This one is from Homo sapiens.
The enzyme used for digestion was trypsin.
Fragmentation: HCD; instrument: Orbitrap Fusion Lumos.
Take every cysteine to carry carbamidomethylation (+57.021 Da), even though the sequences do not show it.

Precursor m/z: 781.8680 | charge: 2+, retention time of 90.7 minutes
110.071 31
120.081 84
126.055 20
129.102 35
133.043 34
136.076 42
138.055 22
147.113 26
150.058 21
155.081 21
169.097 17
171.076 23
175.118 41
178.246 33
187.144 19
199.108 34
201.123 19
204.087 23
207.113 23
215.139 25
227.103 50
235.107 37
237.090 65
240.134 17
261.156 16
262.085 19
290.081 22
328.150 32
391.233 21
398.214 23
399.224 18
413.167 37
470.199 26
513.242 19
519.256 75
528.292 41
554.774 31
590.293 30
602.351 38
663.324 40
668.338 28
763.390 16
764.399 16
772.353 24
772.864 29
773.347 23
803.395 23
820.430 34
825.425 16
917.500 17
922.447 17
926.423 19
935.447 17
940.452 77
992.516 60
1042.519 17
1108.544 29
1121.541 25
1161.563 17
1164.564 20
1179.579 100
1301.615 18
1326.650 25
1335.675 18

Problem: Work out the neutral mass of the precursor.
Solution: 1561.721 Da = 2 × (m/z − 1.00728).

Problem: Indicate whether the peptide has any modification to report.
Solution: No reportable modification.

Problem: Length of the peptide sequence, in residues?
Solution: Residues: 15.

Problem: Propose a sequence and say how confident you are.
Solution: HPPPVPAEDPAAFSM
Est. probability: 0.99

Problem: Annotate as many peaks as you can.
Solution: imm(H) 110.071 | imm(F) 120.081 | y1+ 150.058 | y2+ 237.090 | PAA internal 240.134 | PPPV internal 391.233 | PAED internal 413.167 | b10++ 519.256 | b5+ 528.292 | b11++ 554.774 | b12++ 590.293 | parent-H2O++ 772.864 | b8+ 825.425 | b9-H2O+ 922.447 | b9+ 940.452 | b11+ 1108.544 | b12-H2O+ 1161.563 | b12+ 1179.579 | b13+ 1326.650

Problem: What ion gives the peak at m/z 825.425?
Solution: m/z: 825.425 | Ion: b8+ | Description: the first 8 residues (HPPPVPAE), charge 1+

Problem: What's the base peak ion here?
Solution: For m/z 1179.579, the assignment is b12+: the first 12 residues (HPPPVPAEDPAA), charge 1+.

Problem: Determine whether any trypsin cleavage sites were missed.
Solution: No missed sites.